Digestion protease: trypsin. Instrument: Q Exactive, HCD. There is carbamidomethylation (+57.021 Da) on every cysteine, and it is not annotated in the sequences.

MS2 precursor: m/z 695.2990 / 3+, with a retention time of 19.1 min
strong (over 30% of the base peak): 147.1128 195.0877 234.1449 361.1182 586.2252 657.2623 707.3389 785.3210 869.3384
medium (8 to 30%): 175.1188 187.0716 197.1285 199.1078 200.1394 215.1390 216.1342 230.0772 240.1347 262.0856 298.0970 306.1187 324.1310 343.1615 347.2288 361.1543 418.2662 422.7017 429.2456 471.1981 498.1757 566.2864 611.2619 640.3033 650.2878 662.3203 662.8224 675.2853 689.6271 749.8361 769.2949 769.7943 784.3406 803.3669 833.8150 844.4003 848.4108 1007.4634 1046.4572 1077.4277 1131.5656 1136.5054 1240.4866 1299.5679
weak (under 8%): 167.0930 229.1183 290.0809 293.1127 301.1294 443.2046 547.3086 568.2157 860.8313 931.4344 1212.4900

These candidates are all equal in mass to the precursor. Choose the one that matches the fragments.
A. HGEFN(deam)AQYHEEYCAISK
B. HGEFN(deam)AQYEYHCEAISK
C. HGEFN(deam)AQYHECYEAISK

B, that is, HGEFN(deam)AQYEYHCEAISK. Count of matched b and y ions: 16 for A, 24 for B and 18 for C.

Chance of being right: 99%
Annotation:
ion	m/z
y2	234.1449
b2	195.0877
b5	586.2252
b7	785.3210
y6	707.3389
y1	147.1128
CEA internal	361.1182
b14++	869.3384
b6	657.2623
y7++	422.7017
y2-H2O	216.1342
b13++	833.8150
y7	844.4003
b3-H2O	306.1187
b10	1240.4866
b9	1077.4277
b3	324.1310
y8	1007.4634
y9	1136.5054
CE-CO internal	262.0856
b4	471.1981
precursor-NH3+++	689.6271
GE internal	187.0716
y4	418.2662
y10++	650.2878
y10	1299.5679
HCEA internal	498.1757
b12++ 13C	769.7943
y3	347.2288
b12++	769.2949
y12++	749.8361
HC internal	298.0970
YE internal	293.1127
y5	547.3086
YH internal	301.1294
CE internal	290.0809
a2	167.0930
a10	1212.4900
b5-H2O	568.2157
a4	443.2046